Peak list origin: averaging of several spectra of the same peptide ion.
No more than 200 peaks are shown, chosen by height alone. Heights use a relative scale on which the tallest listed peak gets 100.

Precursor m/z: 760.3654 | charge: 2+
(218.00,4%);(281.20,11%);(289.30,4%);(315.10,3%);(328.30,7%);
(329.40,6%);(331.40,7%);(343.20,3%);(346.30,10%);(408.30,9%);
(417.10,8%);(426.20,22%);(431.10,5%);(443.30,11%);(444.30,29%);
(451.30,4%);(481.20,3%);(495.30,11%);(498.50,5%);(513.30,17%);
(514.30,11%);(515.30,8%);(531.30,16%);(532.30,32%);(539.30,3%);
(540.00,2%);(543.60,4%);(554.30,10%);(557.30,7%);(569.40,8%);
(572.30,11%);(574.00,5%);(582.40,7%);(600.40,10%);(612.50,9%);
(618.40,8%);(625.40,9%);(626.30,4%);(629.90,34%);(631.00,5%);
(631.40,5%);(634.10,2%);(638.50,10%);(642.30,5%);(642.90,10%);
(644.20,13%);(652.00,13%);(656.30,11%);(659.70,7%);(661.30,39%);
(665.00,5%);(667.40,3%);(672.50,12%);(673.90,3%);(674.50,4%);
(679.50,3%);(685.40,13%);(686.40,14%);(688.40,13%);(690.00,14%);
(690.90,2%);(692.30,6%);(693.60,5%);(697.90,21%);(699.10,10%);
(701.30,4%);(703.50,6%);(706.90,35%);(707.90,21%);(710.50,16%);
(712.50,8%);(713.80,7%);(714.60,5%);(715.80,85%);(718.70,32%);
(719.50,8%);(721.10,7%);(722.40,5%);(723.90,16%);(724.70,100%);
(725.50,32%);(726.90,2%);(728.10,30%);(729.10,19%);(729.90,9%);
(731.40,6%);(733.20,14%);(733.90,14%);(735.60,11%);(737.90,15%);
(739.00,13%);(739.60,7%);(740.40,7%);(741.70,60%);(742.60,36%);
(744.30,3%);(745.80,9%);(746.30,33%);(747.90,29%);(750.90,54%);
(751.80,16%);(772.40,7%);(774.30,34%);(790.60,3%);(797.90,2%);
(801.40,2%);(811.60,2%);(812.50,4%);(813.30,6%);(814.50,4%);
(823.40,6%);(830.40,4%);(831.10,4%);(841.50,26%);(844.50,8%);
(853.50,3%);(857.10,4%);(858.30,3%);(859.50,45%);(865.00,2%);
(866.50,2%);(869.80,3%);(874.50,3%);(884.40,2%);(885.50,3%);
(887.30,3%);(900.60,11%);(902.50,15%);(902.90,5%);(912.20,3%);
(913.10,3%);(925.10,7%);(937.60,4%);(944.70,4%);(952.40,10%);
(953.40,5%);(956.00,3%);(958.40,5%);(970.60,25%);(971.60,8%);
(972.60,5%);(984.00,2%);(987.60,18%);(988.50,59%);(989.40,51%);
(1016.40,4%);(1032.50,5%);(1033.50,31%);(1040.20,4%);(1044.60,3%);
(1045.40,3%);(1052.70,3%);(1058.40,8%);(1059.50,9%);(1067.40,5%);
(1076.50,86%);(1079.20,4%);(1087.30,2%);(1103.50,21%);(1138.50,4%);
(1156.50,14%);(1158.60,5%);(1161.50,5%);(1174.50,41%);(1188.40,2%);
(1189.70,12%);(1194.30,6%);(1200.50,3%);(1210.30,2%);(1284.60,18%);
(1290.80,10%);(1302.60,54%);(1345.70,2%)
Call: ASATLSSQLEDAQQA (secure, 99%)
Matched intensity: 33%
Cleavages seen: 10 of 14
Protein match: MICOS complex subunit mic60 (mic60, O59725)
Taxon: Schizosaccharomyces pombe
Stretches of unproven order: A1-T4, Q14-A15
Identified fragments:
346.30	y3 +QQA
417.10	y4 +A
532.30	y5 +D
661.30	y6 +E
774.30	y7 +L
902.50	y8 +Q
1076.50	y10 +SS
1189.70	y11 +L
444.30	b5
531.30	b6 +S
618.40	b7 +S
746.30	b8 +Q
859.50	b9 +L
988.50	b10 +E
1103.50	b11 +D
1174.50	b12 +A
1302.60	b13 +Q
884.40	y8-H2O
1059.50	y10-NH3
426.20	b5-H2O
513.30	b6-H2O
600.40	b7-H2O
841.50	b9-H2O
1156.50	b12-H2O
1284.60	b13-H2O
750.90	parent-H2O++

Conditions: The origin of the sample is Schizosaccharomyces pombe. Tandem mass spectra were obtained by CID. Fragment masses are of low resolution, good to about 0.5 m/z.